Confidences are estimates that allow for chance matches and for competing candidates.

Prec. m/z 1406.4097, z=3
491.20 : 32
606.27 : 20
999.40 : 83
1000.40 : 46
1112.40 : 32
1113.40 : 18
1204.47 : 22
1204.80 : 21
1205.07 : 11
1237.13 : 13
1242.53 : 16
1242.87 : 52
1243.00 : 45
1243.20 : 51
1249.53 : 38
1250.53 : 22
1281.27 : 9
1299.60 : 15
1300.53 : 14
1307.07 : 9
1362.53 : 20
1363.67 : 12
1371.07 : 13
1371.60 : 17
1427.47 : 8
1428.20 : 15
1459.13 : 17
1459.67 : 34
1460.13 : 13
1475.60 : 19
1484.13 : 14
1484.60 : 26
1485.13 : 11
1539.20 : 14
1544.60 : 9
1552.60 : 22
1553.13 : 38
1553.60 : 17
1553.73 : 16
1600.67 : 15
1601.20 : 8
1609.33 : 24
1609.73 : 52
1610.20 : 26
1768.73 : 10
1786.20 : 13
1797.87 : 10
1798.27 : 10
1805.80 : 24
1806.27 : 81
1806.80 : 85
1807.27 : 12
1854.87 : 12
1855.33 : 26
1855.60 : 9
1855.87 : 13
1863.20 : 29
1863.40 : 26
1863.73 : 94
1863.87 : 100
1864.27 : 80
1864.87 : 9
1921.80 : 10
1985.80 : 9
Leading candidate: [TMTpro]-ADN[Deamidated]K[TMTpro]FN[Deamidated]K[TMTpro]EQQNAFYEILHLPNLNEEQR
Match confidence: low
Next best: [TMTpro]-ADN[Deamidated]K[TMTpro]FNK[TMTpro]EQQN[Deamidated]AFYEILHLPNLNEEQR (very low); [TMTpro]-ADN[Deamidated]K[TMTpro]FNK[TMTpro]EQQ[Deamidated]NAFYEILHLPNLNEEQR (very low); [TMTpro]-ADN[Deamidated]K[TMTpro]FNK[TMTpro]EQ[Deamidated]QNAFYEILHLPNLNEEQR (very low)
These differ only in where the modification sits.
Precursor neutral mass: 4216.207 Da
Peaks accounted for, assuming the first: 1863.87 (y25^2) | 1806.80 (y24^2) | 999.40 (y8) | 1609.73 (b19^2) | 1000.40 (y8 13C) | 1243.00 (y20^2) | 1249.53 (y10) | 1553.13 (b18^2) | 1459.67 (y21^2) | 491.20 (b2) | 1112.40 (y9) | 1484.60 (b17^2) | 1250.53 (y10 13C) | 1204.80 (y24^3) | 606.27 (b3) | 1362.53 (y11) | 1475.60 (y12) | 1113.40 (y9 13C) | 1371.60 (b15^2) | 1428.20 (b16^2) | 1854.87 (y25-H2O^2) | 1363.67 (y11 13C) | 1921.80 (y26^2) | 1985.80 (y16) | 1281.27 (y26^3) | 1307.07 (b14^2)

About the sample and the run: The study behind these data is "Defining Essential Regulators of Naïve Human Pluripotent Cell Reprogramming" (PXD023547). Taxonomy: Homo sapiens. The protease here was trypsin. Data were collected with CID fragmentation on Orbitrap Fusion Lumos. Fragment m/z values are accurate only to about 0.5.